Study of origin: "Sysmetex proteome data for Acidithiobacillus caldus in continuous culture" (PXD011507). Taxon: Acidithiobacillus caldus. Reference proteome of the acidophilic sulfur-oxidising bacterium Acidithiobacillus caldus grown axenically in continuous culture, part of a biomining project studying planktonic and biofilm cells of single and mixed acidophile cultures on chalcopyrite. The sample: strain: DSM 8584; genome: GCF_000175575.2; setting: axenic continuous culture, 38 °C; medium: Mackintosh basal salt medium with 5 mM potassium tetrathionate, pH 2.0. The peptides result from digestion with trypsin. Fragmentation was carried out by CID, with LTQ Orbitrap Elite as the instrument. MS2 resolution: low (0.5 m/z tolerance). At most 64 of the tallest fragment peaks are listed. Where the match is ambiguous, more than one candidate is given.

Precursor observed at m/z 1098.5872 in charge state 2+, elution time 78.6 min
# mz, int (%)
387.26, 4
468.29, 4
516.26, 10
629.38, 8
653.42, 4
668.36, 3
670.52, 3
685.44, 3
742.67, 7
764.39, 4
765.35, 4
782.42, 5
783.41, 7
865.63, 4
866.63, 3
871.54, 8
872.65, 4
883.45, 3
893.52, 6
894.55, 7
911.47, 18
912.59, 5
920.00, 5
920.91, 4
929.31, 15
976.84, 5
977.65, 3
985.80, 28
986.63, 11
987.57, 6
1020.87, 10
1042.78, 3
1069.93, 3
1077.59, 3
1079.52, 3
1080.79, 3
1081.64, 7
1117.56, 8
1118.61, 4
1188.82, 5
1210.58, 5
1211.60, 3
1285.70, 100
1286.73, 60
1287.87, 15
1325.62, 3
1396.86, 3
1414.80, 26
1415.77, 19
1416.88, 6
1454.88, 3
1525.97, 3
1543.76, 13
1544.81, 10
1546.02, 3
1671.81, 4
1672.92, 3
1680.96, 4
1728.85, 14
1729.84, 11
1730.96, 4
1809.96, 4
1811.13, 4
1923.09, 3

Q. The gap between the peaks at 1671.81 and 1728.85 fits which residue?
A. With a residue mass of 57.02, glycine (G) matches the gap of 57.04.

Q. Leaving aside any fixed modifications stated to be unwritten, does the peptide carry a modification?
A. None.

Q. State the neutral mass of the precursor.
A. From (m/z − 1.00728) × 2 we get 2195.160 Da.

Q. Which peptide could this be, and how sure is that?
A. LLLQGQEEPAMDELLELVR
Reliability: almost certain

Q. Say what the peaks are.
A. 387.26 (y3) | 516.26 (y4) | 629.38 (y5) | 871.54 (y7) | 1117.56 (y9) | 1285.70 (y11) | 1414.80 (y12) | 1543.76 (y13) | 1671.81 (y14) | 1728.85 (y15) | 929.31 (y16++) | 985.80 (y17++) | 468.29 (b4) | 653.42 (b6) | 782.42 (b7) | 911.47 (b8) | 1079.52 (b10) | 1210.58 (b11) | 1325.62 (b12) | 1680.96 (b15) | 1809.96 (b16) | 1923.09 (b17) | 1396.86 (y12-H2O) | 920.00 (y16-H2O++) | 764.39 (b7-H2O) | 893.52 (b8-H2O) | 894.55 (b8-NH3) | 883.45 (a8) | 872.65 (y7 isotope) | 912.59 (b8 isotope) | 1118.61 (y9 isotope) | 1211.60 (b11 isotope) | 1286.73 (y11 isotope) | 1415.77 (y12 isotope) | 1544.81 (y13 isotope) | 1672.92 (y14 isotope) | 1729.84 (y15 isotope) | 1811.13 (b16 isotope)

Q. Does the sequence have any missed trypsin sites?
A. Missed cleavages: none.

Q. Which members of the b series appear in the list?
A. b4, b6, b7, b8, b10, b11, b12, b15, b16 and b17.

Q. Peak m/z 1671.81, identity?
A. m/z 1671.81 represents y14, namely the last 14 residues (QEEPAMDELLELVR), charge 1+.